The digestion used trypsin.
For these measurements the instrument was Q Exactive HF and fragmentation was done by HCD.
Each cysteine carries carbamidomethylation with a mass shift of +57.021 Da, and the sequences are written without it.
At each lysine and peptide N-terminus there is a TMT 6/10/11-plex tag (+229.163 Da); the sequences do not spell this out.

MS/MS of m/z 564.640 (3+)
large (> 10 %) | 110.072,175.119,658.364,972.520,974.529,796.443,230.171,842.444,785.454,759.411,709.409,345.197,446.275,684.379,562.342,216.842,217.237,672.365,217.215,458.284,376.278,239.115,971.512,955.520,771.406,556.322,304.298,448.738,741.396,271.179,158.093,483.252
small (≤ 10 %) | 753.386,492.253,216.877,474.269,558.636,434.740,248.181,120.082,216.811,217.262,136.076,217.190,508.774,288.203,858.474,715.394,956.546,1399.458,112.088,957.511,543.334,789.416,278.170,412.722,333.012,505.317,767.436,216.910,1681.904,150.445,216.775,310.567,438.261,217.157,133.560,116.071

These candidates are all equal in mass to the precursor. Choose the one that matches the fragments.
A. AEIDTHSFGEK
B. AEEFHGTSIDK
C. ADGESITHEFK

The answer is A. Per candidate, the matched b and y ions number 10 for A, 1 for B and 1 for C.

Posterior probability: 0.99
Explained peaks: 110.072 [imm. H], 120.082 [imm. F], 230.171 [whole tag], 376.278 [y1], 448.738 [b6²⁺], 483.252 [b7-H2O²⁺], 492.253 [b7²⁺], 505.317 [y2], 508.774 [y7-H2O²⁺], 543.334 [b3], 558.636 [precursor-H2O³⁺], 562.342 [y3], 658.364 [b4], 709.409 [y4], 741.396 [b5-H2O], 759.411 [b5], 796.443 [y5]
Further peaks fit a co-eluting peptide: DLPESALR (2+), giving 175.119 [y1], 288.203 [y2], 446.275 [y4], 458.284 [b2], 672.365 [y6], 684.379 [b4], 771.406 [b5], 785.454 [y7], 842.444 [b6]